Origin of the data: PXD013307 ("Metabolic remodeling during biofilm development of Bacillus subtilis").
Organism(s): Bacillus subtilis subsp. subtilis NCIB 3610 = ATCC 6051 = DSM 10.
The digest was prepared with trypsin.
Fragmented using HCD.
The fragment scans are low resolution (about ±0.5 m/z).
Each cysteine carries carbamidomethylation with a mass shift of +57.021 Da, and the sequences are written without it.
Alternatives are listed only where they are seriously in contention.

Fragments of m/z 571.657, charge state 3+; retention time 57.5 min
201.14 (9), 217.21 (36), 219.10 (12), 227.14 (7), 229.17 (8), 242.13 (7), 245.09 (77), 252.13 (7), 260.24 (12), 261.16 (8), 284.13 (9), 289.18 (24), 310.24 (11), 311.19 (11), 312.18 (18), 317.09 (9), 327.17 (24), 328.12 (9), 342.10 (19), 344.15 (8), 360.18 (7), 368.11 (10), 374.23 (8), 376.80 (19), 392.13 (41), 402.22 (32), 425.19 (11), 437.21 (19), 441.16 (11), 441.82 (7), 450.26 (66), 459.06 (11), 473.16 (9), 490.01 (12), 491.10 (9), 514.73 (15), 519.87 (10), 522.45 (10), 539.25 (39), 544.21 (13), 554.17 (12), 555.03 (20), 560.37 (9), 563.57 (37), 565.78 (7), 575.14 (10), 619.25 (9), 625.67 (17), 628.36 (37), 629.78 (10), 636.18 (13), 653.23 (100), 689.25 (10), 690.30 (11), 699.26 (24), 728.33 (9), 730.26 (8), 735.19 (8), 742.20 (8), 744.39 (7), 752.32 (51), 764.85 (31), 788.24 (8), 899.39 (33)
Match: NAMFTGIHILANAVLK - 0.90
Mods: none | Formula: C78H129N21O20S | Protein match: Amidohydrolase AmhX (amhX, P54983) | Residues: 354-369 | Species: Bacillus subtilis | Stretches of unproven order: N1-A2, G6-I7, H8-I9, L10-A11, N12-V14, L15-K16
Peak labels: {"764.85": "y(14)++", "327.17": "y(9)+++", "699.26": "y(13)++", "289.18": "a(3)+", "625.67": "y(12)++", "544.21": "y(5)+", "260.24": "y(2)+", "490.01": "y(9)++", "575.14": "y(11)++", "728.33": "y(7)+", "317.09": "b(3)+", "735.19": "b(7)+", "242.13": "y(2)-H2O+"}